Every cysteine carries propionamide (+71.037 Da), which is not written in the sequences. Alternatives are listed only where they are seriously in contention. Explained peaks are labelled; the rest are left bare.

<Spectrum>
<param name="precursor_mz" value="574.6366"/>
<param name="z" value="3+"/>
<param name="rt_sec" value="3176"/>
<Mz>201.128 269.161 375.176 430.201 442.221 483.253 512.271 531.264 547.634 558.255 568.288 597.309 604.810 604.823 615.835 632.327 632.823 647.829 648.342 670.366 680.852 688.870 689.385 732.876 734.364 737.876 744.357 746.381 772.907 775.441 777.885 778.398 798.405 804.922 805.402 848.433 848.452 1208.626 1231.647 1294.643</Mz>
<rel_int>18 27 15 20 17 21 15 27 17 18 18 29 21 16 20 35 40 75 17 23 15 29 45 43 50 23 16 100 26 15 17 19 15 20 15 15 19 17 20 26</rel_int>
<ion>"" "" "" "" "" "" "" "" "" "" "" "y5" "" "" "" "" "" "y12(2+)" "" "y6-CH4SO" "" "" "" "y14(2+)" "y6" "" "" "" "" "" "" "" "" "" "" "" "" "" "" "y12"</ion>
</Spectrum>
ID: LGSGISSSSVLHGM[+15.9949]VFK 0.90
Modifications: oxidation on M14; Elemental formula: C75H124N20O24S; Calculated mass: 1720.8818 Da; Explained intensity: 24%; Bonds covered: 4 of 16; From protein: T-complex protein 1 subunit theta (CCT8, P50990); Observed mass: 1720.888 Da; Stretches of unproven order: L1-S3, G4-I5, S6-L11, G13-K17

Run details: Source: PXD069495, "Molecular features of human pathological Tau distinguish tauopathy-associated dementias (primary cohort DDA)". Source organism: Homo sapiens. Experimental condition: material: cerebral cortex; clinical group: chronic traumatic encephalopathy; extract: sarkosyl-insoluble fraction. Cleaved with trypsin. Data were collected on timsTOF Pro.